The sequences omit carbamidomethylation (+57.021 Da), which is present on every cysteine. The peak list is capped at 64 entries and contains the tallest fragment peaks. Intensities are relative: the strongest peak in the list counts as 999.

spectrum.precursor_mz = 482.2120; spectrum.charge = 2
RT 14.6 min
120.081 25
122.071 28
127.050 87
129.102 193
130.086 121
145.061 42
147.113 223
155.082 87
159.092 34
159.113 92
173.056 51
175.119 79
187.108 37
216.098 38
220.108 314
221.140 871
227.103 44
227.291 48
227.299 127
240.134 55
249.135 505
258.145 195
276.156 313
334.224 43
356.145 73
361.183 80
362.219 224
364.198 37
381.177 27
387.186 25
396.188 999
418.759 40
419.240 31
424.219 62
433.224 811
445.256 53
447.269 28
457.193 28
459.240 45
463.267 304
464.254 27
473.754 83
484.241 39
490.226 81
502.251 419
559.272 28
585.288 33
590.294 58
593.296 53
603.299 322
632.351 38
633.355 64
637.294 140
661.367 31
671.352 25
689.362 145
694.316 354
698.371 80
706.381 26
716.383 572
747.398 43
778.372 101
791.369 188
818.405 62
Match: GDPGFEGER
Reliability: 99%
Other candidates: none in contention
Modifications: none; Monoisotopic mass: 962.4094 Da; Precursor mass error: +0.1 ppm; Share of listed intensity explained: 22%; Bond coverage: 6 of 8; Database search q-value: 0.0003; Protein: Collagen alpha-1(VI) chain (COL6A1, P12109); Position in protein: 263-271; Species: Homo sapiens
Marked peaks:
120.081 25 [imm(F)]
122.071 28 [unassigned]
127.050 87 [unassigned]
129.102 193 [unassigned]
130.086 121 [unassigned]
145.061 42 [a(2)]
147.113 223 [unassigned]
155.082 87 [unassigned]
159.092 34 [unassigned]
159.113 92 [unassigned]
173.056 51 [b(2)]
175.119 79 [y(1)]
187.108 37 [unassigned]
216.098 38 [unassigned]
220.108 314 [unassigned]
221.140 871 [unassigned]
227.103 44 [unassigned]
227.291 48 [unassigned]
227.299 127 [unassigned]
240.134 55 [unassigned]
249.135 505 [unassigned]
258.145 195 [unassigned]
276.156 313 [unassigned]
334.224 43 [unassigned]
356.145 73 [unassigned]
361.183 80 [y(3)]
362.219 224 [unassigned]
364.198 37 [unassigned]
381.177 27 [unassigned]
387.186 25 [y(7)-H2O^2+]
396.188 999 [y(7)^2+]
418.759 40 [unassigned]
419.240 31 [unassigned]
424.219 62 [unassigned]
433.224 811 [unassigned]
445.256 53 [unassigned]
447.269 28 [unassigned]
457.193 28 [unassigned]
459.240 45 [unassigned]
463.267 304 [unassigned]
464.254 27 [unassigned]
473.754 83 [unassigned]
484.241 39 [unassigned]
490.226 81 [y(4)]
502.251 419 [unassigned]
559.272 28 [unassigned]
585.288 33 [unassigned]
590.294 58 [unassigned]
593.296 53 [unassigned]
603.299 322 [unassigned]
632.351 38 [unassigned]
633.355 64 [unassigned]
637.294 140 [y(5)]
661.367 31 [unassigned]
671.352 25 [unassigned]
689.362 145 [unassigned]
694.316 354 [y(6)]
698.371 80 [unassigned]
706.381 26 [unassigned]
716.383 572 [unassigned]
747.398 43 [unassigned]
778.372 101 [unassigned]
791.369 188 [y(7)]
818.405 62 [unassigned]

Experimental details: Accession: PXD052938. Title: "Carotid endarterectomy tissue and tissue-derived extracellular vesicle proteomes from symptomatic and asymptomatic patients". organism=Homo sapiens. Protease: trypsin. Fragmentation by HCD; spectra measured on Orbitrap Exploris 480.